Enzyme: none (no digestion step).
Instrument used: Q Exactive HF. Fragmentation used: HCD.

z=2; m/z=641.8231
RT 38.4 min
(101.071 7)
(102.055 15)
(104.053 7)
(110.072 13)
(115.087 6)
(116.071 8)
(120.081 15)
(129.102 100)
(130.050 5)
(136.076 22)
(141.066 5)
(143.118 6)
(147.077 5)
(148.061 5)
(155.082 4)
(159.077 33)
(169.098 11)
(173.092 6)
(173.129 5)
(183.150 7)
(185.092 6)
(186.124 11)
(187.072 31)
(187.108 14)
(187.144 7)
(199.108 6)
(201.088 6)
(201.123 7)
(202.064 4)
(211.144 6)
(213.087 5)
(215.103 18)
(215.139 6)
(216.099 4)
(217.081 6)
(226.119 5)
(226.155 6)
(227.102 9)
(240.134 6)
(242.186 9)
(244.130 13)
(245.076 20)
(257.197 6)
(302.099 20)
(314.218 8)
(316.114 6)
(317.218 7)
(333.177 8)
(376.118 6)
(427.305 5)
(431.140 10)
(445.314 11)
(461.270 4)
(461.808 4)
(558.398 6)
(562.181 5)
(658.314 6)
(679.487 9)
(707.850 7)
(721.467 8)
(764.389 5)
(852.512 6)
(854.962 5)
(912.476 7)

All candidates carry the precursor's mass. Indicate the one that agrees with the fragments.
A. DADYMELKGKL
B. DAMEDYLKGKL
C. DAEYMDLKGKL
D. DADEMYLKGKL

D
Ion matches (b and y): 5 for A, 6 for B, 5 for C and 8 for D.

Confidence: firm
Marked peaks: 102.055 [E immonium], 104.053 [M immonium], 136.076 [Y immonium], 159.077 [a2], 187.072 [b2], 242.186 [y2-H2O], 302.099 [b3], 314.218 [int. KGK], 316.114 [int. ADE], 317.218 [y3], 376.118 [int. DEM], 427.305 [y4-H2O], 431.140 [b4], 445.314 [y4], 558.398 [y5], 562.181 [b5], 721.467 [y6]